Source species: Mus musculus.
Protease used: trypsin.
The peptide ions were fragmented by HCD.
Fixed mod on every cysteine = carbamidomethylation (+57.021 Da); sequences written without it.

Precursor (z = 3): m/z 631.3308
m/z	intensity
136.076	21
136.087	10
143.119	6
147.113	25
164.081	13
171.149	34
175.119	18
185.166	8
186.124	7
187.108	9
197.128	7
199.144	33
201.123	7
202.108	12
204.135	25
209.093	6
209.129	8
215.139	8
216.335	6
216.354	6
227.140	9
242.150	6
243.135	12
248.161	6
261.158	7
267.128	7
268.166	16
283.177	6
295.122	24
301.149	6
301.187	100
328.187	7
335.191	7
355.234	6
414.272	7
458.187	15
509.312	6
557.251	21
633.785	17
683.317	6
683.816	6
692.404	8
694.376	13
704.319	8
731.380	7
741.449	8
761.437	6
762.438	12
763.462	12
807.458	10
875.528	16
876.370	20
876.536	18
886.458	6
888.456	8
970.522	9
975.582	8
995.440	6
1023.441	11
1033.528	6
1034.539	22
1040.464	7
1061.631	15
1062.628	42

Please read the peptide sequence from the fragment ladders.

In neutral form, the 3+ precursor at m/z 631.3308 has a mass of 1890.971 Da.

y fragments, read from the C-terminus, starting with one water and one proton (19.018):
y1 147.113: +128.095 = K
y2 204.135: +57.022 = G
y3 301.187: +97.052 = P
y4 414.272: +113.085 = L/I
y? 741.449: +327.177 = an unassigned stretch
From the last y ion to the whole peptide (MH+): 1150.53 = an unassigned stretch

b series, read from the N-terminus, starting from a proton (1.007):
b1 164.081: +163.074 = perhaps Y
b2 295.122: +131.041 = M
b3 458.187: +163.065 = Y
b4 557.251: +99.064 = V
b5 704.319: +147.068 = F
b7 876.370: +172.051 = a gap that could be D + G
b8 1023.441: +147.071 = F

Between the cleavages of b 1023.441 and y 741.449, by the precursor mass: 128.10 = K

What the steps support is (163.074 Da)MYVF(172.051 Da)FK(327.177 Da)LPGK; they leave the rest open. L is written for L/I.

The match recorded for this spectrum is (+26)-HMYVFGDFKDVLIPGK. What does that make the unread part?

163.074 = (+26)-H (calculated 163.075)
172.051 = GD (calculated 172.048)
327.177 = DVL (calculated 327.179)
Whole peptide: calculated 1890.970 Da, measured 1890.971.

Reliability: 90%
Fragment matches: y1 at 147.11, y2 at 204.14, y3 at 301.19, y4 at 414.27, y7 at 741.45, b1 at 164.08, b2 at 295.12, b3 at 458.19, b4 at 557.25, b5 at 704.32, b7 at 876.37, b8 at 1023.44, b10++ at 633.79, b11++ at 683.32, y2-H2O at 186.12, y2-NH3 at 187.11, y3-H2O at 283.18, a1 at 136.09, a2 at 267.13, a8 at 995.44, internal-IPG at 268.17, internal-DVL at 328.19, imm Y at 136.08, b11++ M+1 at 683.82